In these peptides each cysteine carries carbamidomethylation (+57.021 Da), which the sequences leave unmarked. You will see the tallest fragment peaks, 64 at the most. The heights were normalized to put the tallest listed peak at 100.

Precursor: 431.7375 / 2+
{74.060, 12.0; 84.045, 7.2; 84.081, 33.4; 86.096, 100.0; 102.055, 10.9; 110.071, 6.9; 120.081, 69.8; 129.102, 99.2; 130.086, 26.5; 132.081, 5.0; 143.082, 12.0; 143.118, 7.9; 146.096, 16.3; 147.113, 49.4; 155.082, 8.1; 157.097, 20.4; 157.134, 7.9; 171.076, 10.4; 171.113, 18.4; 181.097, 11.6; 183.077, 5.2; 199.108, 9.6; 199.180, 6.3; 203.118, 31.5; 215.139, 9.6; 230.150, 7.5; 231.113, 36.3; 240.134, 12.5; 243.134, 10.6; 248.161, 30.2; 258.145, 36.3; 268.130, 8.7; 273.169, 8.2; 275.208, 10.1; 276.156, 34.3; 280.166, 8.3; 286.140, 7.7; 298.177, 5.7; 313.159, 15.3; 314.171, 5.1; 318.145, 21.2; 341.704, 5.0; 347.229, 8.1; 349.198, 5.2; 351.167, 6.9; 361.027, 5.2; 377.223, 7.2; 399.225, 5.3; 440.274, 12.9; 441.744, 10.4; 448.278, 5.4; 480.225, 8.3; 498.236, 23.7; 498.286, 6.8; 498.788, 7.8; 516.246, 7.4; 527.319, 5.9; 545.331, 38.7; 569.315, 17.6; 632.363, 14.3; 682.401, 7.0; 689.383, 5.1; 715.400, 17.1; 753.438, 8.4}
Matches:
* (+42.01)-KM(+15.99)IVEGK - 60%
* (+42.01)-KM(+15.99)IVGEK - 35%
These differ by one swap of neighbours.
Annotated peaks for the first candidate: {"147.11": "y1+", "545.33": "y5+", "273.17": "y5++", "171.11": "b1+", "318.15": "b2+", "129.10": "y1-H2O+", "130.09": "y1-NH3+", "527.32": "y5-H2O+", "143.12": "a1+", "268.13": "internal-VEG-H2O", "286.14": "internal-VEG", "399.23": "internal-IVEG", "84.05": "immonium E-H2O", "84.08": "immonium K-NH3", "86.10": "immonium L/I", "102.06": "immonium E"}

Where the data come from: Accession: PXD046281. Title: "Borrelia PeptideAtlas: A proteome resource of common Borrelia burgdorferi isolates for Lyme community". Sample origin: Borreliella burgdorferi. Conditions of this sample: run type: fraction series; strain: B31-5A4; extract: total proteome, high pH reversed-phase fractionation; fraction: fraction 14.